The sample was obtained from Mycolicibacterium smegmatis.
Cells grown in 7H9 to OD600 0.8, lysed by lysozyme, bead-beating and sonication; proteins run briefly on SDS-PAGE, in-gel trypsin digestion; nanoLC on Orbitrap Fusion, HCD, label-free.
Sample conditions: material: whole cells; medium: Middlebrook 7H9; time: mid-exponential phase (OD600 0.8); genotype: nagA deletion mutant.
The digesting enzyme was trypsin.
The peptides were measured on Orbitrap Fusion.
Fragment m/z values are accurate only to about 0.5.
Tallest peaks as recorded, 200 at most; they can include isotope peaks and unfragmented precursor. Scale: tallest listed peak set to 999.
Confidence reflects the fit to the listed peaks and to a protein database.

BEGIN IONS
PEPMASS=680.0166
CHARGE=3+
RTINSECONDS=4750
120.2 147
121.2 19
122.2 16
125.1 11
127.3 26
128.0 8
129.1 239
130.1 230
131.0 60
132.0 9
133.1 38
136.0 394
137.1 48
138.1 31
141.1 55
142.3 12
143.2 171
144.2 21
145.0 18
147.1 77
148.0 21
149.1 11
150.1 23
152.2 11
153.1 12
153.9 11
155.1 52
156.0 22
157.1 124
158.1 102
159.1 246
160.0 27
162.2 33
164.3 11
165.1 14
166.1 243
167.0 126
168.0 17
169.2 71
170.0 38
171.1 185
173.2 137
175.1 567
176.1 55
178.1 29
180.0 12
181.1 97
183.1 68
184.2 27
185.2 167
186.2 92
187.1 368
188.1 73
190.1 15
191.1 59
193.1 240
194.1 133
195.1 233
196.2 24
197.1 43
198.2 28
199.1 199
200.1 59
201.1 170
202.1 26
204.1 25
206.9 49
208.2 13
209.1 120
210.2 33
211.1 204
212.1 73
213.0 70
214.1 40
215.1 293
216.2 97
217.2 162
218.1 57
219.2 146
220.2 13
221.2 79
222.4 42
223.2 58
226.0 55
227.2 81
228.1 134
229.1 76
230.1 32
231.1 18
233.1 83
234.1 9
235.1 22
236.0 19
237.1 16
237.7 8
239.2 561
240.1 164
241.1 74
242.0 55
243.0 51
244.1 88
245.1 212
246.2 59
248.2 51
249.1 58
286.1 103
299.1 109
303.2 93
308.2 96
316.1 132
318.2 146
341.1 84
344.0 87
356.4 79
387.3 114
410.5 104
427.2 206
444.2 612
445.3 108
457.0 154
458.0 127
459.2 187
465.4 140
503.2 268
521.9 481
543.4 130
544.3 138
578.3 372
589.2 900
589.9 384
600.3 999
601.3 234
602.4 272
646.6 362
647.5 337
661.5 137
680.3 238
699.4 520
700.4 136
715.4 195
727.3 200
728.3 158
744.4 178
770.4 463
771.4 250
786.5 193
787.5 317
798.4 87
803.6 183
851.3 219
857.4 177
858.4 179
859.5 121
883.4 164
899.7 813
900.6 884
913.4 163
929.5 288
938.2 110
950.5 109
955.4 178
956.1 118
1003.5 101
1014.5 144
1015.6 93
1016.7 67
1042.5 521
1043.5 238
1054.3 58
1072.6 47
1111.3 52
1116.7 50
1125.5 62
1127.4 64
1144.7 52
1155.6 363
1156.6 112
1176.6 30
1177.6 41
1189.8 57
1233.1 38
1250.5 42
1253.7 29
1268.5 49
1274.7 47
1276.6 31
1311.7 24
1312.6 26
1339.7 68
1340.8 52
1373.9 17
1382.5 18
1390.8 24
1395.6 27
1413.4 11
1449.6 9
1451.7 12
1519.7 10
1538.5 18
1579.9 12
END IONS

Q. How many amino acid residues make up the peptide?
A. 19 residues long.

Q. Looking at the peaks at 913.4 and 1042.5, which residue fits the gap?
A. A residue mass of 129.0, that of glutamate (E), matches the observed gap of 129.1.

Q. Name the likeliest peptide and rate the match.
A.
1. TREPGGEWELLAVGVPGDR - confident, 99%

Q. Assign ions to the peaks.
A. 600.3 -> y6 | 444.2 -> y4 | 175.1 -> y1 | 1042.5 -> b9 | 699.4 -> y7 | 521.9 -> b9(2+) | 770.4 -> y8 | 578.3 -> b10(2+) | 1155.6 -> b10 | 646.6 -> y18(3+) | 771.4 -> y8 isotope | 159.1 -> imm(W) | 1043.5 -> b9 isotope | 601.3 -> y6 isotope | 427.2 -> y4-NH3 | 913.4 -> b8 | 661.5 -> b12-H2O(2+) | 700.4 -> y7 isotope | 543.4 -> y5 | 157.1 -> y1-H2O | 387.3 -> b3 | 1156.6 -> b10 isotope | 445.3 -> y4 isotope | 1339.7 -> b12 | 1340.8 -> b12 isotope | 1311.7 -> y12

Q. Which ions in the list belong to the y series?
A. y1, y4, y5, y6, y7, y8, y12 and y18.

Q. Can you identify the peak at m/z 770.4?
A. The ion y8 gives the peak at m/z 770.4; it corresponds to the last 8 residues (AVGVPGDR), charge 1+.

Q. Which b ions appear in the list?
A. b3, b8, b9, b10 and b12.

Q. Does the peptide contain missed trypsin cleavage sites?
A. Number missed: 1, directly after R2.